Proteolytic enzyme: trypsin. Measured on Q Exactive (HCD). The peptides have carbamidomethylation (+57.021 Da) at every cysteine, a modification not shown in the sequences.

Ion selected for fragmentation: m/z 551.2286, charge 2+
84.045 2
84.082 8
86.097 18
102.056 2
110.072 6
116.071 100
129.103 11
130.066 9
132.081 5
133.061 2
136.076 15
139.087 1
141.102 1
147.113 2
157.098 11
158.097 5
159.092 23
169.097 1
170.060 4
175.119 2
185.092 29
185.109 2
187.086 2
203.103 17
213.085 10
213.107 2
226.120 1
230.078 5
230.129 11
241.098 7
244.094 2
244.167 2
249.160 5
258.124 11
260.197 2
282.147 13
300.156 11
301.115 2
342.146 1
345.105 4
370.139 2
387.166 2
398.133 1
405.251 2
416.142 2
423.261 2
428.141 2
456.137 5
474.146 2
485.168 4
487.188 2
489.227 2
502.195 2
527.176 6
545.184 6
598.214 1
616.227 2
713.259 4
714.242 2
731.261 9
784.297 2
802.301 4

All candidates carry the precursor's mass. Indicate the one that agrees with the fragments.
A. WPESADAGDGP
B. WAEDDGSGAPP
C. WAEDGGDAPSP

C fits best. Matching b and y ions: 1 for A, 4 for B and 8 for C.

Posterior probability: 0.99
Peak assignments: Imm-E-H2O (84.05), Imm-E (102.06), y1 (116.07), int(AP-CO) (141.10), Imm-W (159.09), int(AP) (169.10), y2-H2O (185.09), y2 (203.10), int(DGG) (230.08), a2 (230.13), int(GDA) (244.09), b2 (258.12), y3-H2O (282.15), y3 (300.16), int(GGDA) (301.12), int(DGGD) (345.11), b3 (387.17), b4 (502.20), b7-H2O (713.26), b7 (731.26), b8-H2O (784.30), b8 (802.30)